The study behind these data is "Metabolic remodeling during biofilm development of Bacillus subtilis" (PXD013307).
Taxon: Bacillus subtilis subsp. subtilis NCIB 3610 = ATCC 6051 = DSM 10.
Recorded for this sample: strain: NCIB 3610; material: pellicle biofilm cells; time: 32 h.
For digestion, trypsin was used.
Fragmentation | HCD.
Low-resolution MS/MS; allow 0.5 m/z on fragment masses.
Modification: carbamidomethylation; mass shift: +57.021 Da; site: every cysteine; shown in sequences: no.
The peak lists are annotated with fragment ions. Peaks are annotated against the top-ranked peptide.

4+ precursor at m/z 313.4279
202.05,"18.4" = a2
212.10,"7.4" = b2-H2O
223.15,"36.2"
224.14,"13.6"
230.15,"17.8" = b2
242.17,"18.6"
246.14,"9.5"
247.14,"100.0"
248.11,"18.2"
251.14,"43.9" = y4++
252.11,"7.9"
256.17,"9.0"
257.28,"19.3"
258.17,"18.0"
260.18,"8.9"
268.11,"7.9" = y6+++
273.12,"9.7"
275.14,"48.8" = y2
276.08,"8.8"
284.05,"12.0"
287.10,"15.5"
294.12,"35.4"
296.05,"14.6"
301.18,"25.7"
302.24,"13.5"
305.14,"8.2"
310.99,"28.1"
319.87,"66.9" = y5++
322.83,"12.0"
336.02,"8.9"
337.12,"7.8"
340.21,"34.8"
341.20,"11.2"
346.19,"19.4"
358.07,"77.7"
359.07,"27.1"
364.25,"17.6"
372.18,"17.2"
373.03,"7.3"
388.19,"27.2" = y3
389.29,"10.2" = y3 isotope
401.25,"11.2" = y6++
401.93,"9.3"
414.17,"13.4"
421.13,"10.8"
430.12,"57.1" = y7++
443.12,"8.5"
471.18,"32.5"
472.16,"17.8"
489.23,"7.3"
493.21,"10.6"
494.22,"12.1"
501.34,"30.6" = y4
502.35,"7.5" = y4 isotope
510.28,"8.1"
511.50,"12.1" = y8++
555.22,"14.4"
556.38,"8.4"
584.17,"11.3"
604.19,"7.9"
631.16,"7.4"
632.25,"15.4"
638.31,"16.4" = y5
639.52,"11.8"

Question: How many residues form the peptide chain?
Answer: A total of 10 residues.

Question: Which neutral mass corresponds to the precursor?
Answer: The value is 1249.682 Da, the product of (m/z − 1.00728) and 4.

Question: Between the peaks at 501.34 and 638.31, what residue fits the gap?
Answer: The two peaks differ by 136.97; this matches histidine (H), residue mass 137.06.

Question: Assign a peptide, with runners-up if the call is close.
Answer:
- TQYGYHIIKK: 99%

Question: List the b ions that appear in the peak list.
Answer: b2.

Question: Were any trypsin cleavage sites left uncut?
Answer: It contains 1, located after K9.